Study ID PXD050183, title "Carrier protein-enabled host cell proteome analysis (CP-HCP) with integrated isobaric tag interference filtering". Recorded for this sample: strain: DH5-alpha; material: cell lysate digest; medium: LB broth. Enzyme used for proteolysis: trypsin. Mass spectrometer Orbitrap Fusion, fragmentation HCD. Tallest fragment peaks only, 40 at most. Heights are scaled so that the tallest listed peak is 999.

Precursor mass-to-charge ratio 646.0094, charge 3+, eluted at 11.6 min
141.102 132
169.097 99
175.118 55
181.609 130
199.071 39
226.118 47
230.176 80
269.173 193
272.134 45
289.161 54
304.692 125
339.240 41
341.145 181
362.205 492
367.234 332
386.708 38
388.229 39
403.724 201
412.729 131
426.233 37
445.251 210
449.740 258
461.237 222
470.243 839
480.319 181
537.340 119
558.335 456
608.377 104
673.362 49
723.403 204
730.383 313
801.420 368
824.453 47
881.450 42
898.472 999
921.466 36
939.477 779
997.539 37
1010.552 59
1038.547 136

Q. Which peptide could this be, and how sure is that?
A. (tmt)-HLGADTDVPAGDIGVGGR - 99%

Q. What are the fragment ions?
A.
* 141.102 = int. PA-CO
* 169.097 = int. PA
* 175.118 = y(1)+
* 226.118 = int. PAG
* 269.173 = b(3)++
* 272.134 = y(3)-NH3+
* 289.161 = y(3)+
* 304.692 = b(4)++
* 339.240 = a(1)+
* 341.145 = int. PAGD
* 362.205 = b(5)++
* 367.234 = b(1)+
* 388.229 = y(4)+
* 403.724 = b(6)-H2O++
* 412.729 = b(6)++
* 445.251 = y(5)+
* 449.740 = y(10)++
* 461.237 = b(7)-H2O++
* 470.243 = b(7)++
* 480.319 = b(2)+
* 537.340 = b(3)+
* 558.335 = y(6)+
* 608.377 = b(4)+
* 673.362 = y(7)+
* 723.403 = b(5)+
* 730.383 = y(8)+
* 801.420 = y(9)+
* 824.453 = b(6)+
* 881.450 = b(17)++
* 898.472 = y(10)+
* 921.466 = b(7)-H2O+
* 939.477 = b(7)+
* 997.539 = y(11)+
* 1010.552 = a(8)+
* 1038.547 = b(8)+

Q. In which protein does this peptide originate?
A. NADP-specific glutamate dehydrogenase (gdhA, P00370), residues 157 to 174.

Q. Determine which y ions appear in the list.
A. y1, y3, y4, y5, y6, y7, y8, y9, y10 and y11.

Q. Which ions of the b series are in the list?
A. b1, b2, b3, b4, b5, b6, b7, b8 and b17.